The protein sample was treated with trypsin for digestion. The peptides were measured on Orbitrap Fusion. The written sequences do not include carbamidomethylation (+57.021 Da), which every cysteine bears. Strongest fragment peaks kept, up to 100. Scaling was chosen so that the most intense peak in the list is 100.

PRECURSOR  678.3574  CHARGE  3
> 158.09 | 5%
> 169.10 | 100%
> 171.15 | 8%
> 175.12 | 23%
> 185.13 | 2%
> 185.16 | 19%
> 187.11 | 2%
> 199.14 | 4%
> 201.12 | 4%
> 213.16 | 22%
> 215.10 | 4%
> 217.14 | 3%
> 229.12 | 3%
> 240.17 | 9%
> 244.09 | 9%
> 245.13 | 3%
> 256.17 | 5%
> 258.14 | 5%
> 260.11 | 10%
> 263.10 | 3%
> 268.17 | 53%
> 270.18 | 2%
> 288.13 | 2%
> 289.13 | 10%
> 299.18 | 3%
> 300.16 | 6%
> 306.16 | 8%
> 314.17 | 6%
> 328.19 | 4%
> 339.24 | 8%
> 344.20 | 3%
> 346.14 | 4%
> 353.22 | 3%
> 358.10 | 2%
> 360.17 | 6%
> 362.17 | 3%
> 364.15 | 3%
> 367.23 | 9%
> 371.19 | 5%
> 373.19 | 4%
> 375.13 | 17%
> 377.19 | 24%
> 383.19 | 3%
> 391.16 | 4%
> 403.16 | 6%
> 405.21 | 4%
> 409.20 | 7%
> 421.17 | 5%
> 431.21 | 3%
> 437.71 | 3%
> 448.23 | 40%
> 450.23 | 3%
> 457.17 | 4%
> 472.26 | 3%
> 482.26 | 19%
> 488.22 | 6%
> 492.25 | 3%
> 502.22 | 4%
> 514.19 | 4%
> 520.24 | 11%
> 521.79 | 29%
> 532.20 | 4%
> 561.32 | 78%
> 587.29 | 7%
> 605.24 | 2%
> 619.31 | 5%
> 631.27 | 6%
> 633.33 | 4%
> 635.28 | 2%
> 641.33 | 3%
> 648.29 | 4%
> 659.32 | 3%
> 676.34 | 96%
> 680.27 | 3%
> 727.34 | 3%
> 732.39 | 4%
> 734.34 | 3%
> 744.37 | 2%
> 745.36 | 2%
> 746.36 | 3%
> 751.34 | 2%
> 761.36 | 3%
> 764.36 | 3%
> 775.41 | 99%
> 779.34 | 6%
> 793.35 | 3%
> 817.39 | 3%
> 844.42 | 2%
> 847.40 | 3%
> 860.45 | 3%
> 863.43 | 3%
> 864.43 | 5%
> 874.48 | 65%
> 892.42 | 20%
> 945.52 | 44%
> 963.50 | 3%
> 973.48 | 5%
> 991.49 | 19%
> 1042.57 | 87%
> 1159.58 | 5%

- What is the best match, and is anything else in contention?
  {"VLMQDFTGVPAVVDLAAMR": "confident"}

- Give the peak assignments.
  175.12 is y1, 306.16 is y2, 377.19 is y3, 448.23 is y4, 561.32 is y5, 676.34 is y6, 775.41 is y7, 874.48 is y8, 945.52 is y9, 1042.57 is y10, 521.79 is y10++, 213.16 is b2, 344.20 is b3, 472.26 is b4, 587.29 is b5, 892.42 is b8, 991.49 is b9, 1159.58 is b11, 158.09 is y1-NH3, 289.13 is y2-NH3, 360.17 is y3-NH3, 431.21 is y4-NH3, 659.32 is y6-NH3, 817.39 is b7-H2O, 973.48 is b9-H2O, 185.16 is a2, 864.43 is a8, 963.50 is a9, 169.10 is int(PA), 171.15 is int(VV-CO), 185.13 is int(LA), 187.11 is int(VD-CO), 199.14 is int(VV), 201.12 is int(DL-CO), 215.10 is int(VD), 217.14 is int(LM-CO), 229.12 is int(DL), 244.09 is int(QD), 245.13 is int(LM), 256.17 is int(LAA), 258.14 is int(TGV), 260.11 is int(MQ), 263.10 is int(DF), 268.17 is int(VPA), 270.18 is int(AVV), 300.16 is int(DLA), 314.17 is int(VVD), 328.19 is int(VDL), 346.14 is int(DFT-H2O), 364.15 is int(DFT), 367.23 is int(VPAV), 371.19 is int(DLAA), 373.19 is int(LMQ), 375.13 is int(MQD), 391.16 is int(QDF), 405.21 is int(FTGV), 421.17 is int(DFTG), 482.26 is int(PAVVD), 488.22 is int(LMQD)

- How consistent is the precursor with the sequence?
  Since the calculated m/z is 678.3568, the error works out to +0.9 ppm.

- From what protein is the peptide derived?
  Aconitate hydratase (acnA, Q5LR20, Ruegeria pomeroyi), residues 92 to 110.

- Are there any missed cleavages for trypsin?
  It has none.